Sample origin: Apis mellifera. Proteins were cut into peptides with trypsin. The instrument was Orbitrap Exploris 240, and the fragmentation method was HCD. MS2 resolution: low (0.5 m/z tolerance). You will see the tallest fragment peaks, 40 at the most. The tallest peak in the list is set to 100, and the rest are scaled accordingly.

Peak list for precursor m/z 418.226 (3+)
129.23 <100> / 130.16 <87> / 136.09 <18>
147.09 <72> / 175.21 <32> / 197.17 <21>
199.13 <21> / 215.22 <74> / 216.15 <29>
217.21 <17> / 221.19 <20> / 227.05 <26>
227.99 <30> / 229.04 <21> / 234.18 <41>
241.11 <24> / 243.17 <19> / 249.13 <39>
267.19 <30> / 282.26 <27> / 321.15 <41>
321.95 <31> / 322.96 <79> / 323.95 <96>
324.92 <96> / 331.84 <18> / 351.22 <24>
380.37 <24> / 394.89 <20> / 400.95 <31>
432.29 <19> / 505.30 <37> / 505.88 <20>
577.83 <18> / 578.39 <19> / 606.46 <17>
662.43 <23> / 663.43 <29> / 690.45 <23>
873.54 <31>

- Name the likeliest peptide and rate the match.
  IEHGRPIESSK (almost certain)

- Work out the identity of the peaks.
  - 129.23: y1-H2O
- 215.22: a2
- 147.09: y1
- 234.18: y2
- 321.15: y3
- 873.54: y8
- 282.26: y5^2+
- 380.37: b3
- 690.45: b6
- 505.88: y9^2+
- 243.17: b2
- 432.29: y4-H2O

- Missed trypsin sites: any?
  No missed sites.

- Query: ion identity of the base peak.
  m/z 129.23: y1-H2O, the last residue (K), charge 1+ after loss of water.